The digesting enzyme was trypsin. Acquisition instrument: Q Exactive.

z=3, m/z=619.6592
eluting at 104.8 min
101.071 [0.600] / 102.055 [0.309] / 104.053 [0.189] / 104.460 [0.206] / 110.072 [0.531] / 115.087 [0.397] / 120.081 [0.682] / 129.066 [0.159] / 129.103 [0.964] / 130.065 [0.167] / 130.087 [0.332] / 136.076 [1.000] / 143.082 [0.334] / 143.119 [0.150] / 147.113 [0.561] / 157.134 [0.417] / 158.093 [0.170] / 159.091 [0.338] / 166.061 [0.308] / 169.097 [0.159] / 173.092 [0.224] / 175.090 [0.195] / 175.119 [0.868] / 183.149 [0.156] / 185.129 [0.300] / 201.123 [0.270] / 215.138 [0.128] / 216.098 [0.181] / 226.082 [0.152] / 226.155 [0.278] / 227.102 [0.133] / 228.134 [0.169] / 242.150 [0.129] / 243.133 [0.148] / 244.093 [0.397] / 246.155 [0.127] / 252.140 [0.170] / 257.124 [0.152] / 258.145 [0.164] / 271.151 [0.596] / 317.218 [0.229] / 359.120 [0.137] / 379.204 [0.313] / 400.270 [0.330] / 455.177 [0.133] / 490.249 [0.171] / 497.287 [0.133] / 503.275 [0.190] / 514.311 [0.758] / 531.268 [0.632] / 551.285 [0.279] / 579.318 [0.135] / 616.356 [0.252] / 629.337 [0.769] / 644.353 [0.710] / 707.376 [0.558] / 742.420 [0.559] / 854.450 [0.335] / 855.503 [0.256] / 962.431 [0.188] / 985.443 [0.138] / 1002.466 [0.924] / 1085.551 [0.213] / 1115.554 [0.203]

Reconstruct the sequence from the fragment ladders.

The precursor appears at m/z 619.6592 with charge 3+; its neutral mass is 1855.956 Da.

y series (read from the C-terminus; start 19.018, water plus a proton):
y1 175.119: +156.101 = R
y3 400.270: +225.151 = a gap, perhaps K + P
y4 514.311: +114.041 = N
y5 629.337: +115.026 = D
y6 742.420: +113.083 = L/I
y7 855.503: +113.083 = L/I
y9 1085.551: +230.048 = a gap consistent with D + D
From the last y ion to the intact peptide (MH+): 771.41 = unidentified residues

With a proton (1.007) as the starting point, the b ladder from the N-terminus reads:
b2 271.151: +270.144 = a gap, perhaps N + R
b4 531.268: +260.117 = a gap, perhaps L/I + M(+15.99), or P + Y
b5 644.353: +113.085 = L/I
b 1002.466: +358.113 = unidentified residues
b 1115.554: +113.088 = L/I

b 644.353 plus y 1085.551 differs from the neutral mass plus two protons by 128.07 = Q

Result: [270.144 Da][260.117 Da]LQ[230.048 Da]LLDN[225.151 Da]R, incomplete where a mass is shown. Each L may be isoleucine.

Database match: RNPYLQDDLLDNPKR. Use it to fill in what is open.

270.144: RN, 270.144 by calculation
260.117: PY, 260.116 by calculation
230.048: DD, 230.054 by calculation
225.151: PK, 225.148 by calculation
Whole peptide: calculated 1855.954 Da, measured 1855.956.

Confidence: confident, 99%
Peaks accounted for: 175.119 -> y1; 400.270 -> y3; 514.311 -> y4; 629.337 -> y5; 742.420 -> y6; 855.503 -> y7; 1085.551 -> y9; 271.151 -> b2; 531.268 -> b4; 644.353 -> b5; 1002.466 -> b8; 1115.554 -> b9; 158.093 -> y1-NH3; 497.287 -> y4-NH3; 985.443 -> b8-NH3; 503.275 -> a4; 616.356 -> a5; 359.120 -> int QDD; 101.071 -> immonium Q; 136.076 -> immonium Y
Probably mixed in: AANEFGVTATMK [z=2] - 143.082 -> b2; 147.113 -> y1; 257.124 -> b3; 379.204 -> y3; 551.285 -> y5; 707.376 -> y7; 854.450 -> y8